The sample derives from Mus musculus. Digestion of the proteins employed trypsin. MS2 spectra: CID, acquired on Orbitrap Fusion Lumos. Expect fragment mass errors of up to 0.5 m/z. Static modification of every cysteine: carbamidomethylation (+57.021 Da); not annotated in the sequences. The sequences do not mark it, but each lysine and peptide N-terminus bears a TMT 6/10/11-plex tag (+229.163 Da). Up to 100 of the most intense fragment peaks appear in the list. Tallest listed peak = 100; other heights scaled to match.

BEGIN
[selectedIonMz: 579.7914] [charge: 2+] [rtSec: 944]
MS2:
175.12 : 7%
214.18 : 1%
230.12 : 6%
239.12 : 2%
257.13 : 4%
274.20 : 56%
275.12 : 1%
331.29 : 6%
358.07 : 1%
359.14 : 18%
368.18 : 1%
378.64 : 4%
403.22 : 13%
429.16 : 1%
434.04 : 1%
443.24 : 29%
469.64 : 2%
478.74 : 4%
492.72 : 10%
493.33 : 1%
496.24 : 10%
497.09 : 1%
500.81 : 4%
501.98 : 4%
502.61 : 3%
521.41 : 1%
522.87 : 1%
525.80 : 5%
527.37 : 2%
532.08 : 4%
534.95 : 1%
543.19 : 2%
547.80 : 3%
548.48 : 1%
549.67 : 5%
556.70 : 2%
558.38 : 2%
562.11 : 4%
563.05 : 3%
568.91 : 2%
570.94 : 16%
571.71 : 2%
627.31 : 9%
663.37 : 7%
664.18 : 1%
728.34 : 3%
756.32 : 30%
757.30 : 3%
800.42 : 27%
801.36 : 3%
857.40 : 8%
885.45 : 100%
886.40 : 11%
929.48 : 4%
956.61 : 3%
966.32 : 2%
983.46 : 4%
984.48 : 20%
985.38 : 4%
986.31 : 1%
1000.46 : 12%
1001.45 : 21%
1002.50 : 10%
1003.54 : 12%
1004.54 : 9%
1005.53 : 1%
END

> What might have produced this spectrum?
1) EHMEEVR - 0.99

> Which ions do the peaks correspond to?
b5 885.45
y2 274.20
b4 756.32
b5++ 443.24
y6 800.42
b6 984.48
b1 359.14
prec-H2O++ 570.94
y3 403.22
b5 iso1 886.40
b2 496.24
b6++ 492.72
b3 627.31
a5 857.40
y1 175.12
y5 663.37
a1 331.29
y2-NH3 257.13
b6 iso1 985.38
y6 iso1 801.36
a4 728.34
b4 iso1 757.30
b2 iso1 497.09
y5 iso1 664.18

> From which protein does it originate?
Apolipoprotein E (Apoe, P08226), residues 244 to 250.

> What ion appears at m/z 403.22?
m/z: 403.22 | Ion: y3 | Description: the last 3 residues (EVR), charge 1+